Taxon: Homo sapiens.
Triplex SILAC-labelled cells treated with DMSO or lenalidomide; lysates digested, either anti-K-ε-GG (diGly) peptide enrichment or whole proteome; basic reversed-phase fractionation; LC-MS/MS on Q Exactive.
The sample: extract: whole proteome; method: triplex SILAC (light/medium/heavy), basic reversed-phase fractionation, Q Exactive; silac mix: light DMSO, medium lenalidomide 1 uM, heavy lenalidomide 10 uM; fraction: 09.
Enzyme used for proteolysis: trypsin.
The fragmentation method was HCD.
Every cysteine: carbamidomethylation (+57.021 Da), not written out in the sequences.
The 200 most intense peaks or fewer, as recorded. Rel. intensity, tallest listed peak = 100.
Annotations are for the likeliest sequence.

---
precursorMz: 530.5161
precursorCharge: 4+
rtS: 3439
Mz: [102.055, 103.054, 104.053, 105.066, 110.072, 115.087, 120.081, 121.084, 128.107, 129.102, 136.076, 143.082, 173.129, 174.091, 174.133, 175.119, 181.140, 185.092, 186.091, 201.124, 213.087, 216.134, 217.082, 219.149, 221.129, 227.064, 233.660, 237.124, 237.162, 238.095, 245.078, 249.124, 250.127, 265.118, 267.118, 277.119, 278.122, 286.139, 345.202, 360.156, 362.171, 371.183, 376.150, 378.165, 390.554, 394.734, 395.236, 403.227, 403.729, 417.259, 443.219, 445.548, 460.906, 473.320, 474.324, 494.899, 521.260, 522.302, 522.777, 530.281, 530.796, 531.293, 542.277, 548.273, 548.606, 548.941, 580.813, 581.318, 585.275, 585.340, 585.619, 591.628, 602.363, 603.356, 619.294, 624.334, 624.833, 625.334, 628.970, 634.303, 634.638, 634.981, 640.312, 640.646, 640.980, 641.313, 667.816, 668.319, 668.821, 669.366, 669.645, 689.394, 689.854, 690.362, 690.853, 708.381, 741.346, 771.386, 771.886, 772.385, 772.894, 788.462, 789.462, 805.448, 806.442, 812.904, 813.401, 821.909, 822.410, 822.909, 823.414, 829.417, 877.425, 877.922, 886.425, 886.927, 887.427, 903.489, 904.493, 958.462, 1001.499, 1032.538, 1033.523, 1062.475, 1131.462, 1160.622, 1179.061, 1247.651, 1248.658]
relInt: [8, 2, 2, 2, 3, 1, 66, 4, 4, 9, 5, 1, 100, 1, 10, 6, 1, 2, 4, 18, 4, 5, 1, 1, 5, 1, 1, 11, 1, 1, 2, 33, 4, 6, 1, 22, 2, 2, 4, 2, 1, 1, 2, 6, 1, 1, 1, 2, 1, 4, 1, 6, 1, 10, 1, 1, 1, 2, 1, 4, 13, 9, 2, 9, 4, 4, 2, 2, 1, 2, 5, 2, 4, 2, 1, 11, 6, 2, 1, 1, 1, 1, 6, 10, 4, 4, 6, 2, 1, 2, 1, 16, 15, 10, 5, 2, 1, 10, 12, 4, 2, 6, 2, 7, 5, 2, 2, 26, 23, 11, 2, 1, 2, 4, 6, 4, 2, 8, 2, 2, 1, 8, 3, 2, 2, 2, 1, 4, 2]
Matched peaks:
  175.12 y1 +R
  473.32 y4 +GLK
  237.16 y4++
  602.36 y5 +E
  689.39 y6 +S
  345.20 y6++
  788.46 y7 +V
  394.73 y7++
  903.49 y8 +D
  1032.54 y9 +E
  1160.62 y10 +K
  580.81 y10++
  1247.65 y11 +S
  624.33 y11++
  689.85 y12++ +M
  771.39 y13++ +Y
  821.91 y14++ +T
  548.27 y14+++
  886.43 y15++ +E
  640.31 y16+++ +F
  201.12 b2 +SI
  741.35 b6
  585.34 y5-NH3
  812.90 y14-H2O++
  877.43 y15-H2O++
  877.92 y15-NH3++
  173.13 a2
  216.13 internal SK
  217.08 internal SE
  227.06 internal ED-H2O
  237.12 internal TY-CO
  245.08 internal ED
  249.12 internal FE-CO
  265.12 internal TY
  277.12 internal FE
  360.16 internal FET-H2O
  378.17 internal FET
  102.06 imm(E)
  104.05 imm(M)
  120.08 imm(F)
  136.08 imm(Y)
  121.08 imm(F) M+1
  174.13 a2 M+1
  250.13 internal FE-CO M+1
  278.12 internal FE M+1
  395.24 y7++ M+1
  474.32 y4 M+1
  548.61 y14+++ M+1
  548.94 y14+++ M+2
  581.32 y10++ M+1
  624.83 y11++ M+1
  625.33 y11++ M+2
  640.65 y16+++ M+1
  640.98 y16+++ M+2
  641.31 y16+++ M+3
  690.36 y12++ M+1
  771.89 y13++ M+1
  772.39 y13++ M+2
  772.89 y13++ M+3
  789.46 y7 M+1
  813.40 y14-H2O++ M+1
  822.41 y14++ M+1
  822.91 y14++ M+2
  823.41 y14++ M+3
  886.93 y15++ M+1
  887.43 y15++ M+2
  904.49 y8 M+1
  1248.66 y11 M+1
Top hit: SIFETYMSKEDVSEGLKR
Confidence: 99%
Close rivals: none in contention
Calculated mass: 2118.0303 Da
Error: +2.3 ppm
Intensity explained: 79%
Bond coverage: 14 of 17
Protein's organism: Homo sapiens